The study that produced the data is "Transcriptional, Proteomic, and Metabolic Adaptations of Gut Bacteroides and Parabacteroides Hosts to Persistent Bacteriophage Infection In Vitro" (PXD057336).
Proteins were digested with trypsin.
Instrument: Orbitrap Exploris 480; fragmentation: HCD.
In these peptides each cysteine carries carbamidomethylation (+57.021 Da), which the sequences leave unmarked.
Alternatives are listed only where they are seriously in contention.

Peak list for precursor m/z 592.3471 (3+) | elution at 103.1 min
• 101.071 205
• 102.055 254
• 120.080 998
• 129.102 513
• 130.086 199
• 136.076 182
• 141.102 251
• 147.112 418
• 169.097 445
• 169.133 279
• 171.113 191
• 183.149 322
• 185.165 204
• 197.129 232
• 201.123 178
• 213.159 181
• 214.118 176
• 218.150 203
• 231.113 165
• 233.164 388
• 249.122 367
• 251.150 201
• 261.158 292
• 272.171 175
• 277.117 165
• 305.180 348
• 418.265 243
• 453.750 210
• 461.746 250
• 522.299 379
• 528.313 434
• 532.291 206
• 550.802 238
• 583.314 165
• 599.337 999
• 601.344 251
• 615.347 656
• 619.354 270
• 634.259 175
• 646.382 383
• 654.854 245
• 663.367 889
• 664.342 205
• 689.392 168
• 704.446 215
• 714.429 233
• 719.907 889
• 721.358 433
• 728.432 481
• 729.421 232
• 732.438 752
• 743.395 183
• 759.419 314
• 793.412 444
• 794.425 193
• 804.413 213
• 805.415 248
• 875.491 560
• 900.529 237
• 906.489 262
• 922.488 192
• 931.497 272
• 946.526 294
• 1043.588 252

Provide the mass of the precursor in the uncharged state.
1774.019 Da. Working: subtract the proton mass 1.00728 from the m/z, then multiply by 3.

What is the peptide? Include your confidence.
IHLGPTLPAFLSPNVAK 99%

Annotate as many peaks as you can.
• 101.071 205 ?
• 102.055 254 ?
• 120.080 998 imm F
• 129.102 513 y1-H2O
• 130.086 199 y1-NH3
• 136.076 182 ?
• 141.102 251 ?
• 147.112 418 y1
• 169.097 445 ?
• 169.133 279 ?
• 171.113 191 ?
• 183.149 322 ?
• 185.165 204 ?
• 197.129 232 ?
• 201.123 178 y2-NH3
• 213.159 181 ?
• 214.118 176 ?
• 218.150 203 y2
• 231.113 165 ?
• 233.164 388 ?
• 249.122 367 ?
• 251.150 201 b2
• 261.158 292 ?
• 272.171 175 ?
• 277.117 165 ?
• 305.180 348 ?
• 418.265 243 ?
• 453.750 210 ?
• 461.746 250 ?
• 522.299 379 y10++
• 528.313 434 y5
• 532.291 206 ?
• 550.802 238 ?
• 583.314 165 ?
• 599.337 999 ?
• 601.344 251 b6-H2O
• 615.347 656 y6
• 619.354 270 b6
• 634.259 175 ?
• 646.382 383 ?
• 654.854 245 ?
• 663.367 889 ?
• 664.342 205 ?
• 689.392 168 ?
• 704.446 215 a7
• 714.429 233 b7-H2O
• 719.907 889 ?
• 721.358 433 ?
• 728.432 481 y7
• 729.421 232 ?
• 732.438 752 b7
• 743.395 183 ?
• 759.419 314 ?
• 793.412 444 ?
• 794.425 193 ?
• 804.413 213 ?
• 805.415 248 ?
• 875.491 560 y8
• 900.529 237 b9
• 906.489 262 ?
• 922.488 192 ?
• 931.497 272 ?
• 946.526 294 y9
• 1043.588 252 y10
Likely co-fragmented peptide: EFLM[Oxidation]DILSAK [z=2] - 277.117 b2; 305.180 y3; 418.265 y4; 793.412 y7; 906.489 y8